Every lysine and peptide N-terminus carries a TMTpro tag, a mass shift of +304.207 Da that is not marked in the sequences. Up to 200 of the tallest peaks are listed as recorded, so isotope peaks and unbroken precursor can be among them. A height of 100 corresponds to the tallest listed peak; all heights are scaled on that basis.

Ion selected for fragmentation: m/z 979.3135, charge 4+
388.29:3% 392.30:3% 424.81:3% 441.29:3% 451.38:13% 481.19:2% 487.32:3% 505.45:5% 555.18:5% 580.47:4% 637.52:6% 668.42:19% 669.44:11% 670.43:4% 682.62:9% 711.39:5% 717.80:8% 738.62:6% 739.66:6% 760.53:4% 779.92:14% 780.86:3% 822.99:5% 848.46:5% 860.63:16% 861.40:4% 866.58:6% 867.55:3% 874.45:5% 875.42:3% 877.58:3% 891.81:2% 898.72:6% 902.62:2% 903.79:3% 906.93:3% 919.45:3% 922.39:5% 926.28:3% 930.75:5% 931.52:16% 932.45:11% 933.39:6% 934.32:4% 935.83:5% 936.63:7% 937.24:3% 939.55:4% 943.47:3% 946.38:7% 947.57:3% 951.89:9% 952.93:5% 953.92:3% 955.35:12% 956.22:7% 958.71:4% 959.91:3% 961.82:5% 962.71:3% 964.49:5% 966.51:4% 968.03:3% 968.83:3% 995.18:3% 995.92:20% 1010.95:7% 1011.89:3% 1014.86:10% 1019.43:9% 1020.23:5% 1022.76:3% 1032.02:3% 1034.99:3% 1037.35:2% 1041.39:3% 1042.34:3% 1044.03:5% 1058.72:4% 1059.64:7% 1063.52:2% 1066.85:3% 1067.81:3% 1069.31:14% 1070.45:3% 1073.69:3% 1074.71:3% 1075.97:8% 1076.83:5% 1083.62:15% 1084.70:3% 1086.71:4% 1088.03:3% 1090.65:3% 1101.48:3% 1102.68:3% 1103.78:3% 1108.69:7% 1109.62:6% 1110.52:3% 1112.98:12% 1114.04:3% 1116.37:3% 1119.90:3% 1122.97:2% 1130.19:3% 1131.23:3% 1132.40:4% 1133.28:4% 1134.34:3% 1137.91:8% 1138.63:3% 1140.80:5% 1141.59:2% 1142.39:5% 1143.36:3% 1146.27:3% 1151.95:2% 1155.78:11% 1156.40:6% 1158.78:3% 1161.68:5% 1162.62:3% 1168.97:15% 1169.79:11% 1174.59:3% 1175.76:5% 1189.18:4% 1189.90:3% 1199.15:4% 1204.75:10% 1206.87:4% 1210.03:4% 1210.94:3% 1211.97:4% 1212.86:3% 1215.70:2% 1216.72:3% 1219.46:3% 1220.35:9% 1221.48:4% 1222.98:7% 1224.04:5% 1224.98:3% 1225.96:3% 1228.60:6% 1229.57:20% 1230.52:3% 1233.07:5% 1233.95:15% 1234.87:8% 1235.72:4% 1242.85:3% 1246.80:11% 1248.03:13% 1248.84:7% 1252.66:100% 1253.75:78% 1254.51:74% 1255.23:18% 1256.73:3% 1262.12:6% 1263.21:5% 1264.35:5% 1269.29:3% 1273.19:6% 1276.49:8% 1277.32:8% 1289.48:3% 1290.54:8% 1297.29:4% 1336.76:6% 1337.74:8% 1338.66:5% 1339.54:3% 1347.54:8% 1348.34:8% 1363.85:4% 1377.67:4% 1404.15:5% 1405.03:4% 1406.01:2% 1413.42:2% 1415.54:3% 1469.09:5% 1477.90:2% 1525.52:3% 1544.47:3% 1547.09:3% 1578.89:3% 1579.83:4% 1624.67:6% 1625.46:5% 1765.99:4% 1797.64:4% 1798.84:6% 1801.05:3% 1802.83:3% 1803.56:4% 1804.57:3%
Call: SIYPTLEIDIEGELQKLKGYMEK
Certainty: firm, 99%
Elemental formula: C154[13C]28H297N31[15N]8O51S; Monoisotopic mass: 3913.2269 Da; Precursor error: -0.5 ppm; Share of listed intensity explained: 16%; Bonds covered: 14 of 22; Source protein: Adenylosuccinate synthetase isozyme 2 (ADSS2, P30520); Species: Homo sapiens; Precursor neutral mass: 3913.225 Da; Residues the ladder does not order: P4-T5, L6-E7, I8-D9, I10-E11, G12-L14, K16-L17, G19-Y20
Annotation:
451.38,y1
580.47,y2
711.39,y3
931.52,y5
1363.85,y6
682.62,y6++
955.35,y8++
1019.43,y9++
1168.97,y12++
779.92,y12+++
860.63,y14+++
392.30,b1
505.45,b2
668.42,b3
866.58,b5
1108.69,b7
1336.76,b9
1578.89,b11
1155.78,b22+++
669.44,b3 M+1
867.55,b5 M+1
932.45,y5 M+1
1109.62,b7 M+1

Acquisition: Taxon: Homo sapiens. Conditions of this sample: strain: HEK293T; material: cultured cells; extract: AHA-labelled newly synthesized proteins, streptavidin enrichment. Peptides were generated by digestion with trypsin. Data were collected with CID fragmentation on Orbitrap Fusion Lumos. Fragment masses are of low resolution, good to about 0.5 m/z.